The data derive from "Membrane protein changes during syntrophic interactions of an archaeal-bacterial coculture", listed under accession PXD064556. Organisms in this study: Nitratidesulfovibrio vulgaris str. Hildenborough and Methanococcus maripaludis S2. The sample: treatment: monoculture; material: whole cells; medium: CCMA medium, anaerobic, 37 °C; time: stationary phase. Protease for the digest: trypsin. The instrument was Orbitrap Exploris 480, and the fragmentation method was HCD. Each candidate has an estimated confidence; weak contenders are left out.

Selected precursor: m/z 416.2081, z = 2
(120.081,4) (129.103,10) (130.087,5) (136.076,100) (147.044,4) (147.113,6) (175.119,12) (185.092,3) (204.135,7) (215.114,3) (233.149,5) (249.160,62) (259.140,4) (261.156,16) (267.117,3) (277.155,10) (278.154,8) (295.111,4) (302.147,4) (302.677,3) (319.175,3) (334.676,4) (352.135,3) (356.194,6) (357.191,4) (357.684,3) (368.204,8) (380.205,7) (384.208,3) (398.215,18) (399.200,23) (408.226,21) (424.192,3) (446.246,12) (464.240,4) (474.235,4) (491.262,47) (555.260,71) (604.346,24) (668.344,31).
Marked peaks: 147.113 is y1 +K; 204.135 is y2 +G; 261.156 is y3 +G; 408.226 is y4 +F; 555.260 is y5 +M(+15.99); 668.344 is y6 +I; 334.676 is y6(2+); 277.155 is b2 +YI; 424.192 is b3 +M(+15.99); 129.103 is y1-18; 130.087 is y1-17; 491.262 is y5-64; 604.346 is y6-64; 302.677 is y6-64(2+); 249.160 is a2; 384.208 is precursor-64(2+); 267.117 is int M(+15.99)F-28; 295.111 is int M(+15.99)F; 352.135 is int M(+15.99)FG; 120.081 is immonium F; 136.076 is immonium Y
What it could be:
#1 YIM(+15.99)FGGK, probability 99%
Mods: oxidation on M3
Elemental formula: C39H58N8O10S
Error: +2.4 ppm
Bonds covered: 6 of 6
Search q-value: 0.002
Protein match: Putative arsenical pump-driving ATPase (arsA, Q6M0V5)
Protein positions: 26-32
Organism: Methanococcus maripaludis
Residues whose order the peaks leave open: none